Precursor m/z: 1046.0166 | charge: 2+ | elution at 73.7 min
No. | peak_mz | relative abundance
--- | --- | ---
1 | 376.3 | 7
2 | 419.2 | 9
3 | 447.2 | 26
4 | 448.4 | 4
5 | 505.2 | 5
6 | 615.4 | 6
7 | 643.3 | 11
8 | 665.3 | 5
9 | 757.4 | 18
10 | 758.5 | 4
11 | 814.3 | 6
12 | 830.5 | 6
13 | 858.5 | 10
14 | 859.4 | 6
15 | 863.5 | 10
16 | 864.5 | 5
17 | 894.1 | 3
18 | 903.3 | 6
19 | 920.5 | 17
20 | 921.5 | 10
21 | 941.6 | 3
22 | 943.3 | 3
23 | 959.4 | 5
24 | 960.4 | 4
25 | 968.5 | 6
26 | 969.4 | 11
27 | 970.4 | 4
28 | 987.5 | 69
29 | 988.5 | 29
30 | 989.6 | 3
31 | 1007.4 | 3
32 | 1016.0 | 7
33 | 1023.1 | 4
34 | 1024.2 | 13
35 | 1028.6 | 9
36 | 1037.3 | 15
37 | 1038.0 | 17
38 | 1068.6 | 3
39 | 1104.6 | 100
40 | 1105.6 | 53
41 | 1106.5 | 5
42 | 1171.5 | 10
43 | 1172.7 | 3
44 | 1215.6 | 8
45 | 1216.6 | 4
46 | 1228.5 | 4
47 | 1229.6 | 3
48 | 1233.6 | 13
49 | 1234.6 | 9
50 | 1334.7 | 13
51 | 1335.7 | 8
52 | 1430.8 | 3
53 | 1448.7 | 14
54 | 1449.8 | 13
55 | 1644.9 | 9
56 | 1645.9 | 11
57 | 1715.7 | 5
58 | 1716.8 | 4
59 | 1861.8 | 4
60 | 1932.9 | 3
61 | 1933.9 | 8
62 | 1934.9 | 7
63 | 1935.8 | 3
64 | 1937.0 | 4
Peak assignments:
- y1 +K[TMT6plex], 376.3
- y2 +E, 505.2
- y3 +C[Carbamidomethyl], 665.3
- y5 +PT, 863.5
- y6 +G, 920.5
- y7 +S, 1007.4
- y8 +P, 1104.6
- y9 +E, 1233.6
- y10 +T, 1334.7
- y11 +N, 1448.7
- y13 +PV, 1644.9
- b2 +[TMT6plex]-GC[Carbamidomethyl], 447.2
- b4 +PV, 643.3
- b5 +N, 757.4
- b6 +T, 858.5
- b7 +E, 987.5
- b9 +PS, 1171.5
- b10 +G, 1228.5
- b14, 1715.7
- y9-H2O, 1215.6
- y11-H2O, 1430.8
- y14-H2O^2, 894.1
- b7-H2O, 969.4
- a2, 419.2
- a4, 615.4
- a6, 830.5
- a7, 959.4
- p-H2O^2, 1037.3
- p-NH3^2, 1038.0
- b2+i, 448.4
- b5+i, 758.5
- b6+i, 859.4
- y5+i, 864.5
- y6+i, 921.5
- b7+i, 988.5
- y8+i, 1105.6
- b9+i, 1172.7
- b10+i, 1229.6
- y9+i, 1234.6
- y10+i, 1335.7
- y11+i, 1449.8
- y13+i, 1645.9
- b14+i, 1716.8
Suggested sequence: [TMT6plex]-GC[Carbamidomethyl]PVNTEPSGPTC[Carbamidomethyl]EK[TMT6plex]
Estimated probability: 0.99
PTMs: a TMT 6/10/11-plex tag on the N-terminus, carbamidomethylation on C2, carbamidomethylation on C13 and a TMT 6/10/11-plex tag on K15 | Molecular formula: C81[13C]8H145N21[15N]2O30S2 | Theoretical neutral mass: 2090.0178 Da | Matched intensity: 84% | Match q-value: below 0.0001 | From protein: Holocytochrome c-type synthase (HCCS, P53701) | Residues: 34-48 | Taxon: Homo sapiens | Order not fixed by the main ion series: G1-C2, P3-V4, P11-T12

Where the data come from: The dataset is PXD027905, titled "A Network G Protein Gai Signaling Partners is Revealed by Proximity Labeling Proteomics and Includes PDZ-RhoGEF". Sample origin: Homo sapiens. Proteins were subjected to digestion with trypsin. Instrument and fragmentation method: Orbitrap Fusion, CID. The fragment scans are low resolution (about ±0.5 m/z).